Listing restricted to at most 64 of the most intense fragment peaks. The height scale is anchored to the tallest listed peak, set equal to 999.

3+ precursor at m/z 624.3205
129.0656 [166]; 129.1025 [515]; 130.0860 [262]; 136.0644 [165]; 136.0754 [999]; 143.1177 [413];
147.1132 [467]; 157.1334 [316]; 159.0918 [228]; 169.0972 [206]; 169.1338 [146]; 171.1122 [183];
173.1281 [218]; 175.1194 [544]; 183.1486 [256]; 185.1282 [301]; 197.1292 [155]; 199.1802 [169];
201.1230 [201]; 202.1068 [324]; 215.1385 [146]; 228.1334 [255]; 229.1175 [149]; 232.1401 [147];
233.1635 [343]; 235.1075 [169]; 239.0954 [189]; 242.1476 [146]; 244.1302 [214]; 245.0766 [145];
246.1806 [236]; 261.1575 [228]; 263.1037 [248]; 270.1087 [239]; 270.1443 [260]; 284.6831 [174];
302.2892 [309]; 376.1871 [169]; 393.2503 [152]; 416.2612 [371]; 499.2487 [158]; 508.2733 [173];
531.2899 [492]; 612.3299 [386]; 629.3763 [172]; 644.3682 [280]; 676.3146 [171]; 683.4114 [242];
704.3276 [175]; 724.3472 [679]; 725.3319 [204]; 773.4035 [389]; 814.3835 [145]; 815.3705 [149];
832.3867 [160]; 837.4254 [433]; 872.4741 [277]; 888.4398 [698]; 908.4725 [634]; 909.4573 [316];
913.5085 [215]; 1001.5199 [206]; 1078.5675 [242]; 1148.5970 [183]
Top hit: SSIFDATAGIALTDDFVK - 0.90
Elemental formula: C84H131N19O29
Error: +2.0 ppm
Explained intensity: 31%
Cleavages seen: 8 of 17
Residues whose order the peaks leave open: S1-A8, G9-I10, T13-D14
Fragment matches:
- 147.11: y1
- 246.18: y2
- 393.25: y3
- 197.13: y3^2
- 508.27: y4
- 724.35: y6
- 837.43: y7
- 908.47: y8
- 1078.57: y10
- 129.10: y1-H2O
- 130.09: y1-NH3
- 531.29: y10-NH3^2
- 270.14: b3-H2O
- 704.33: b7-H2O
- 832.39: b9-H2O
- 242.15: internal AGI
- 244.13: internal ATA
- 376.19: internal IFD

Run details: Sampled organism(s): Ectocarpus siliculosus. Recorded for this sample: strain: Ec32; material: histones from isolated nuclei; extract: acid-extracted histones, SDS-PAGE gel band, protease digest. Enzyme used for proteolysis: trypsin. The instrument was Q Exactive HF-X, and the fragmentation method was HCD.